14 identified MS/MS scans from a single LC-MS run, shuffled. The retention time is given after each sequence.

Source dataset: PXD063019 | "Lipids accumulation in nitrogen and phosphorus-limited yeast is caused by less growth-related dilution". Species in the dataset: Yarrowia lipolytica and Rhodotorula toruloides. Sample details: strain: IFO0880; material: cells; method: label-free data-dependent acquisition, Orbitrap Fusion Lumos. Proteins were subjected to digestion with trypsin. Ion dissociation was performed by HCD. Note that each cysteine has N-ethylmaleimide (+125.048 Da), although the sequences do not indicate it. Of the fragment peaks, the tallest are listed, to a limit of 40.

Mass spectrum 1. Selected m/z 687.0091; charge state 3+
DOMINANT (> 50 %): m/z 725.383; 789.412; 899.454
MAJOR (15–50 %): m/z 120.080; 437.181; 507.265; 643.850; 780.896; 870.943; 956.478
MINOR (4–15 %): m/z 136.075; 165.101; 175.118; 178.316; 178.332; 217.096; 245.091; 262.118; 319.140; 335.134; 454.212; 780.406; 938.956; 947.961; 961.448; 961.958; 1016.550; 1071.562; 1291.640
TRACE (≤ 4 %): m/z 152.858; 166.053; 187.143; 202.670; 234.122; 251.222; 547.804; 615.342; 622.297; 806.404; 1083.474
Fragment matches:
899.454,y16²⁺
725.383,y13²⁺
789.412,y14²⁺
120.080,immonium F
643.850,y12²⁺
870.943,y15²⁺
956.478,y17²⁺
507.265,y4
780.896,y14-NH3²⁺
1016.550,y9
262.118,b2
947.961,y17-NH3²⁺
136.075,immonium Y
245.091,b2-NH3
319.140,b3
780.406,y14-H2O²⁺
175.118,y1
335.134,internal-NGY
615.342,y11²⁺
622.297,y5
234.122,a2
Likeliest peptide: FNGYQYGGRPLALDFNAR
Posterior probability: 0.99
Other possibilities: nothing close
tR = 63.8 min

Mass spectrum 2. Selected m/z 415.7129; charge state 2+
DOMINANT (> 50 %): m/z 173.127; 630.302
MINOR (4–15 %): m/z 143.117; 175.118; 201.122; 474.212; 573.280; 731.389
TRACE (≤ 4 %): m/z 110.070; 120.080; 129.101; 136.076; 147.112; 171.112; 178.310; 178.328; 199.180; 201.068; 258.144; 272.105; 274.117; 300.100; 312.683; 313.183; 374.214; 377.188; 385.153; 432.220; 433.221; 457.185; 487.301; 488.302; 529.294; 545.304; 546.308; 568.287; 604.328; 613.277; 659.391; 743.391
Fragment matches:
630.302,y5
173.127,a2
201.122,b2
474.212,y3
573.280,y4
175.118,y1
143.117,internal-LG-CO
457.185,y3-NH3
258.144,b3
171.112,internal-LG
613.277,y5-NH3
300.100,internal-CA
743.391,y6
385.153,internal-GVC
272.105,internal-CA-CO
Likeliest peptide: SLGVCAR
Posterior probability: 0.99
Other possibilities: nothing close
tR = 38.9 min

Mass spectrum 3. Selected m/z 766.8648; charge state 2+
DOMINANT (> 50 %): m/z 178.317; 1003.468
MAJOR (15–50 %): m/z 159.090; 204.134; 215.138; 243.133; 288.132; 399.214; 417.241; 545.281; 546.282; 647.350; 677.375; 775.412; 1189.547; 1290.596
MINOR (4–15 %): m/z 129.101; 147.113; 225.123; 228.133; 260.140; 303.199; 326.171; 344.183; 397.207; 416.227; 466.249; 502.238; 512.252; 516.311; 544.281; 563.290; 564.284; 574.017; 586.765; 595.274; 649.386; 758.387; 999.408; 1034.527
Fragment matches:
1003.468,y8
215.138,a2
1189.547,y9
1290.596,y10
417.241,y4
204.134,y2
159.090,immonium W
647.350,y6
243.133,b2
775.412,y7
288.132,internal-TW
326.171,b3-H2O
516.311,y5
586.765,y9-NH3²⁺
260.140,internal-TW-CO
999.408,b7-H2O
502.238,y8²⁺
344.183,b3
147.113,y1
758.387,y7-NH3
129.101,y1-H2O
225.123,b2-H2O
595.274,y9²⁺
303.199,y3
512.252,b4-H2O
Likeliest peptide: ELTWCQMVNVGK
Posterior probability: 0.99
Other possibilities: nothing close
tR = 78.2 min

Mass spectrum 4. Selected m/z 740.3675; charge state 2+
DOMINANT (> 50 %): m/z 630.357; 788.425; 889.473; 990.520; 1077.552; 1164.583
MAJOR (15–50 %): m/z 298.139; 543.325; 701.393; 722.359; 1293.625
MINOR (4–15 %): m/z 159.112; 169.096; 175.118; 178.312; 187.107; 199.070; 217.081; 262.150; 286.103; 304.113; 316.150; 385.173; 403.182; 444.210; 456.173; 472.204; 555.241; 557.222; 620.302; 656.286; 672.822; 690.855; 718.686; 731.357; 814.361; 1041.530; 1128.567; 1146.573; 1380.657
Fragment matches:
889.473,y9
788.425,y8
990.520,y10
1164.583,y12
630.357,y6
1077.552,y11
701.393,y7
543.325,y5
298.139,b3-H2O
1293.625,y13
304.113,internal-SES
187.107,b2
262.150,y2
217.081,internal-SE
403.182,b4
286.103,internal-SES-H2O
199.070,internal-SE-H2O
169.096,b2-H2O
159.112,a2
316.150,b3
1380.657,y14
175.118,y1
385.173,b4-H2O
472.204,b5-H2O
1146.573,y12-H2O
731.357,precursor-H2O²⁺
Likeliest peptide: VSESSTTSASPALSR
Posterior probability: 0.99
Other possibilities: nothing close
tR = 27.4 min

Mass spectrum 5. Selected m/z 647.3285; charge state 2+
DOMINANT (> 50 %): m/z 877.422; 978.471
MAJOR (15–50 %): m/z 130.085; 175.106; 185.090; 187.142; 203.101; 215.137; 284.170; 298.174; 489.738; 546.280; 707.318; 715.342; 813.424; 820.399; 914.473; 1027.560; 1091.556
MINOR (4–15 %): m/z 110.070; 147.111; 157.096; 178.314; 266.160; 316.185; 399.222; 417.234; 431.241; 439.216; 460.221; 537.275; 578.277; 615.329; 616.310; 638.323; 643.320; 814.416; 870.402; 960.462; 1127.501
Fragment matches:
978.471,y8
877.422,y7
298.174,b3-H2O
203.101,b2
185.090,b2-H2O
175.106,a2
1091.556,y9
914.473,y8-CH4SO
707.318,y5
813.424,y7-CH4SO
546.280,y9²⁺
489.738,y8²⁺
130.085,y1-NH3
1027.560,y9-CH4SO
215.137,internal-TL
284.170,y2
187.142,internal-TL-CO
820.399,y6
417.234,b4
638.323,precursor-H2O²⁺
643.320,y5-CH4SO
399.222,b4-H2O
960.462,y8-H2O
316.185,b3
537.275,y9-H2O²⁺
147.111,y1
578.277,y4
110.070,immonium H
266.160,y2-H2O
615.329,precursor-CH4SO²⁺
439.216,y7²⁺
431.241,y3
Likeliest peptide: TTLTGIEM(ox)FHK
Posterior probability: 0.99
Other possibilities: nothing close
tR = 43.4 min

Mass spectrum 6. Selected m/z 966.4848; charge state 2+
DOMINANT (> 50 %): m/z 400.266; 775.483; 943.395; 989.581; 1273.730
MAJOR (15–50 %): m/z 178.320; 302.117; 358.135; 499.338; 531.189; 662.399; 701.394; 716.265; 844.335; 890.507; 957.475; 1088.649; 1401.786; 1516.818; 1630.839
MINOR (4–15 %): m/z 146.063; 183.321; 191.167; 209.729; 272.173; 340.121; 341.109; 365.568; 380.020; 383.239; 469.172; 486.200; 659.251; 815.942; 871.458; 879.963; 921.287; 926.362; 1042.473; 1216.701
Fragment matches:
400.266,y3
1273.730,y11
989.581,y8
943.395,b8
775.483,y6
890.507,y7
662.399,y5
499.338,y4
1088.649,y9
1401.786,y12
716.265,b6
302.117,b2
1630.839,y14
358.135,internal-QND
701.394,y12²⁺
531.189,b4
844.335,b7
957.475,precursor-H2O²⁺
1516.818,y13
1216.701,y10
926.362,b8-NH3
879.963,y15²⁺
871.458,y15-NH3²⁺
1042.473,b9
659.251,b5
383.239,y3-NH3
815.942,y14²⁺
146.063,a1
Likeliest peptide: (ac)-MQNDQGQVVDLYVPRK
Posterior probability: 0.99
Other possibilities: nothing close
tR = 61.2 min

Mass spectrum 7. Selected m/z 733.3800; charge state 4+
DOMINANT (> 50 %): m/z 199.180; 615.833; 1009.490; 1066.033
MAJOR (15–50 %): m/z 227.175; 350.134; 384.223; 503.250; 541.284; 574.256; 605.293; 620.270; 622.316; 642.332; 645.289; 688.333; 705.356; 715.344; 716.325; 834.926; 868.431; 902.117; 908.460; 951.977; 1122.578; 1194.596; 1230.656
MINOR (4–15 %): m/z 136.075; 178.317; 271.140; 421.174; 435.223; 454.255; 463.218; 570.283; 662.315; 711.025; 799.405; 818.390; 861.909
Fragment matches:
1009.490,y19²⁺
615.833,y12²⁺
199.180,a2
1066.033,y20²⁺
951.977,y18²⁺
227.175,b2
1230.656,y12
834.926,y16²⁺
642.332,y6
1122.578,y21²⁺
350.134,internal-DSF
541.284,y5
908.460,y17²⁺
902.117,y26³⁺
1194.596,y23²⁺
868.431,y25³⁺
463.218,internal-LDSF
421.174,internal-DSFA
799.405,y15²⁺
711.025,y20³⁺
454.255,y4
Likeliest peptide: LITTNGSLLDSFAETHPPPPSITSAAHR
Posterior probability: 0.99
Other possibilities: nothing close
tR = 70.5 min

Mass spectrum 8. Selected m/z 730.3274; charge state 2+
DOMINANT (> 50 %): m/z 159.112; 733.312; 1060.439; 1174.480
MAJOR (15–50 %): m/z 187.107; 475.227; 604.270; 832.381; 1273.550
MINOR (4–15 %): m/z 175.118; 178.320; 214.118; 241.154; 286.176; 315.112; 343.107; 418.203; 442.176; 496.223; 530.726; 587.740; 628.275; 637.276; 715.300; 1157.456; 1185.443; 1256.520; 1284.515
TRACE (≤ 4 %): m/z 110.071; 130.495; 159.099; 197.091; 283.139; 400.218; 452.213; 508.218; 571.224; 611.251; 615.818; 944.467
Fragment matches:
1174.480,y10
733.312,y7
1060.439,y9
159.112,a2
832.381,y8
187.107,b2
1273.550,y11
475.227,y5
604.270,y6
442.176,internal-VNC
286.176,b3
214.118,internal-VN
1256.520,y11-NH3
1157.456,y10-NH3
628.275,b5
343.107,internal-NC
637.276,y11²⁺
418.203,y4
715.300,y7-H2O
530.726,y9²⁺
175.118,y1
315.112,internal-NC-CO
587.740,y10²⁺
611.251,b5-NH3
400.218,b4
Likeliest peptide: SVVNCVEEGGGER
Posterior probability: 0.99
Other possibilities: nothing close
tR = 44.5 min

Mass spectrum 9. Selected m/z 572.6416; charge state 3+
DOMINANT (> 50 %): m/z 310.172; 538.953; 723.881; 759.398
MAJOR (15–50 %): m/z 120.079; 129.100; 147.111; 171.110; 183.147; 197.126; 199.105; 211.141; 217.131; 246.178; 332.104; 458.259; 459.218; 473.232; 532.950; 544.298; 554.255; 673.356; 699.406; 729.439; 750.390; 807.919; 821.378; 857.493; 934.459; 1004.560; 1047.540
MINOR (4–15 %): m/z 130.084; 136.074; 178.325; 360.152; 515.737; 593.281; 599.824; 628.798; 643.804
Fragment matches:
538.953,y15³⁺
759.398,y14²⁺
723.881,y13²⁺
673.356,y12²⁺
147.111,y1
171.110,a2
729.439,y7
246.178,y2
199.105,b2
1004.560,y9
857.493,y8
120.079,immonium F
750.390,y14-H2O²⁺
129.100,y1-H2O
807.919,y15²⁺
643.804,b12²⁺
599.824,y11²⁺
130.084,y1-NH3
Likeliest peptide: TPATFGHFQALDAIVK
Posterior probability: 0.99
Other possibilities: nothing close
tR = 70.8 min

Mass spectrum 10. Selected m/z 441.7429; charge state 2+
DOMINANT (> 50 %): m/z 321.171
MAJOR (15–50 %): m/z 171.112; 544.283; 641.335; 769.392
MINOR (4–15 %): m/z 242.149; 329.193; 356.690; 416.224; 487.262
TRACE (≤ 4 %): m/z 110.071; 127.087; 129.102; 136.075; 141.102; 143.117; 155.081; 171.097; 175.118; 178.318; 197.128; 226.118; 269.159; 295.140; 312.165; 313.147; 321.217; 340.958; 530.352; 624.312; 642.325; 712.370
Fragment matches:
321.171,y7²⁺
641.335,y7
544.283,y6
171.112,b2
769.392,y9
487.262,y5
416.224,y4
242.149,b3
356.690,y8²⁺
329.193,y3
155.081,internal-PG
312.165,y3-NH3
712.370,y8
226.118,internal-GAP
143.117,a2
175.118,y1
127.087,internal-PG-CO
624.312,y7-NH3
313.147,internal-PGAS
Likeliest peptide: IGAPGASPGR
Posterior probability: 0.99
Other possibilities: nothing close
tR = 21.2 min

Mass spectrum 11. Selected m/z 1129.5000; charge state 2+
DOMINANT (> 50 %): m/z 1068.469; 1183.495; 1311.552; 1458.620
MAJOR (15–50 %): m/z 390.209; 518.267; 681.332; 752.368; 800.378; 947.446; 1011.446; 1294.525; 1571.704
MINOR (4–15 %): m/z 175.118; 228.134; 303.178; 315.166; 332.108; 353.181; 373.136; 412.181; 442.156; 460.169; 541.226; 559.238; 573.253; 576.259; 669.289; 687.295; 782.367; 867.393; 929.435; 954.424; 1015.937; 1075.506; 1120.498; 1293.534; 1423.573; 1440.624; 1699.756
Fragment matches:
1458.620,y13
1183.495,y11
1068.469,y10
1311.552,y12
1571.704,y14
752.368,y6
390.209,y3
518.267,y4
800.378,b8
681.332,y5
947.446,b9
1294.525,y12-NH3
1011.446,y9
954.424,y8
867.393,y7
687.295,b7
460.169,internal-SDEQ
559.238,b6
1293.534,y12-H2O
175.118,y1
1699.756,y15
541.226,b6-H2O
303.178,y2
782.367,b8-H2O
228.134,b3
1075.506,b10
669.289,b7-H2O
1120.498,precursor-H2O²⁺
412.181,b5-H2O
373.136,internal-DEQ
1015.937,y18²⁺
315.166,b4
929.435,b9-H2O
332.108,internal-SDE
Likeliest peptide: GAVSDEQLFQDGGSDAYQSQR
Posterior probability: 0.99
Other possibilities: nothing close
tR = 49.9 min

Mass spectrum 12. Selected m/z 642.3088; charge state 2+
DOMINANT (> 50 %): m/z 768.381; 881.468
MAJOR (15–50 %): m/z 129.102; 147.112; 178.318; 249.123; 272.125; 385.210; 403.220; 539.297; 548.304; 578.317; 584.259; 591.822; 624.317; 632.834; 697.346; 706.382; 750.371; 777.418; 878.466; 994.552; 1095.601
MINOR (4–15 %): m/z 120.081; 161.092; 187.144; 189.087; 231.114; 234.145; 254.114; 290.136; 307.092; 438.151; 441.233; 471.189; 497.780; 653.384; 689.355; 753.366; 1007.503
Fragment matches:
878.466,y9
249.123,a2
129.102,y1-H2O
578.317,y6
147.112,y1
777.418,y8
706.382,y7
689.355,y7-NH3
234.145,y2
1007.503,y10
120.081,immonium F
Likeliest peptide: EFETAQSSLGSK
Posterior probability: 0.99
Other possibilities: nothing close
tR = 31.9 min

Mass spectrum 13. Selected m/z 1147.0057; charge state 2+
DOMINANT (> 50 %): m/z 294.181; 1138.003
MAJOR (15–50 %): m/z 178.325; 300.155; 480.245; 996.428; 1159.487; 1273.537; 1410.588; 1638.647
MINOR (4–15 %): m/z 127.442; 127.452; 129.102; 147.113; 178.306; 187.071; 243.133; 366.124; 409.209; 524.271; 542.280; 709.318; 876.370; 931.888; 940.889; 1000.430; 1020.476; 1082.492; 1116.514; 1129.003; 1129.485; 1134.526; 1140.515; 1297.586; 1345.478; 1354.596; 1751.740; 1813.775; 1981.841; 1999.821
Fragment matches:
1138.003,precursor-H2O²⁺
294.181,y2
1638.647,y13
1410.588,y12
996.428,y9
1273.537,y11
300.155,b3
480.245,y4
1159.487,y10
1999.821,b17
940.889,y15²⁺
1297.586,b10
147.113,y1
1751.740,y14
542.280,b5
876.370,y14²⁺
1020.476,b8
1813.775,b15
1134.526,b9
129.102,y1-H2O
409.209,y3
524.271,b5-H2O
243.133,internal-LE
187.071,b2
1082.492,y18²⁺
709.318,y6
1116.514,b9-H2O
1981.841,b17-H2O
366.124,internal-CH
1000.430,b17²⁺
1354.596,b11
931.888,y15-H2O²⁺
Likeliest peptide: EGILELCHNYGTENDADFK
Posterior probability: 0.99
Other possibilities: nothing close
tR = 70.7 min

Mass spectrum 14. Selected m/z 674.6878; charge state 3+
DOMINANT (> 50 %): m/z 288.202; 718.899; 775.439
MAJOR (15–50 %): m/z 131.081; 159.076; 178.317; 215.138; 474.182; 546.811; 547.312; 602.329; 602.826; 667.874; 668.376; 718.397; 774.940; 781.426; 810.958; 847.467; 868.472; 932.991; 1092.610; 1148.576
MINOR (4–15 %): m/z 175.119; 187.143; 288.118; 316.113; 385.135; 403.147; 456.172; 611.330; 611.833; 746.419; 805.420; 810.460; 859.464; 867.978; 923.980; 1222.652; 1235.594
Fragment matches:
288.202,y2
547.312,y9²⁺+i
546.811,y9²⁺
1092.610,y9
718.397,y12²⁺
159.076,b2
131.081,a2
602.826,y10-H2O²⁺+i
774.940,y13²⁺
474.182,b5
602.329,y10-H2O²⁺
781.426,y6
667.874,y11²⁺
215.138,internal-LT
456.172,b5-H2O
403.147,b4
316.113,internal-AED
288.118,b3
175.119,y1
923.980,y16-NH3²⁺
810.460,y14²⁺
867.978,y15²⁺
187.143,internal-LT-CO
385.135,b4-H2O
611.330,y10²⁺
859.464,y15-NH3²⁺
Likeliest peptide: SAEDALTLEPTLHQLDIR
Posterior probability: 0.99
Other possibilities: nothing close
tR = 73.7 min